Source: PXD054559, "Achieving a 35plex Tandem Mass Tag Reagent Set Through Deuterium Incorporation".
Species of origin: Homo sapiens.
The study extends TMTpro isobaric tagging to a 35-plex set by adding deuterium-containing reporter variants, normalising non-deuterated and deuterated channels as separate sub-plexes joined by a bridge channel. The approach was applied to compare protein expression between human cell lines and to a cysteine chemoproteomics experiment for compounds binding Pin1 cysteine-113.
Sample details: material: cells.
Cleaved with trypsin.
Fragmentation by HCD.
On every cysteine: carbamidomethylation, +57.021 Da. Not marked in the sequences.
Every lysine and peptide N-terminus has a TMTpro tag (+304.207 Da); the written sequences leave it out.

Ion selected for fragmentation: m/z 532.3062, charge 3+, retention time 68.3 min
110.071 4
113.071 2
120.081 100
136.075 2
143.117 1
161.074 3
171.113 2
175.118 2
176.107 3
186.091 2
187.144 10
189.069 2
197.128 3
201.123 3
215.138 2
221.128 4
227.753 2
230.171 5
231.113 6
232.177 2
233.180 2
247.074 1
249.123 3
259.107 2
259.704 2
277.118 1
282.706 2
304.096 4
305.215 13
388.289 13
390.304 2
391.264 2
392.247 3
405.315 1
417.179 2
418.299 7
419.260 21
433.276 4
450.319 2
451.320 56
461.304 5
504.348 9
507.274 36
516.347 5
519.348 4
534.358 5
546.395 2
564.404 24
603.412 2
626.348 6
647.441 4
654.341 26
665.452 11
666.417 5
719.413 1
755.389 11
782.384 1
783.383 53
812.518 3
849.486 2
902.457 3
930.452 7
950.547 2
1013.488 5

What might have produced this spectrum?
1) SDFEFTLK: almost certain, 99%

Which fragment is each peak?
F immonium	120.081
TL-28 internal	187.144
TL-18 internal	197.128
TL internal	215.138
FT-28 internal	221.128
FT-18 internal	231.113
FT internal	249.123
FE-18 internal	259.107
FE internal	277.118
y2^2	282.706
intact tag	305.215
b1	392.247
y1	451.320
b2	507.274
y2-18	546.395
y2	564.404
a3	626.348
y3-18	647.441
b3	654.341
y3	665.452
a4	755.389
b4	783.383
y4	812.518
a5	902.457
b5	930.452
b6-18	1013.488

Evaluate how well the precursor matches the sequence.
The theoretical m/z is 532.3039, which gives an error of +4.3 ppm.

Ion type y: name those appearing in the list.
y1, y2, y3 and y4.

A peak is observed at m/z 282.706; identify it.
The ion observed at m/z 282.706 is y2^2. It represents the last 2 residues (LK), charge 2+.

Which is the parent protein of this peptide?
Chromosome-associated kinesin KIF4A (KIF4A, O95239), residues 130 to 137 (not unique: other genes encoding it, 1).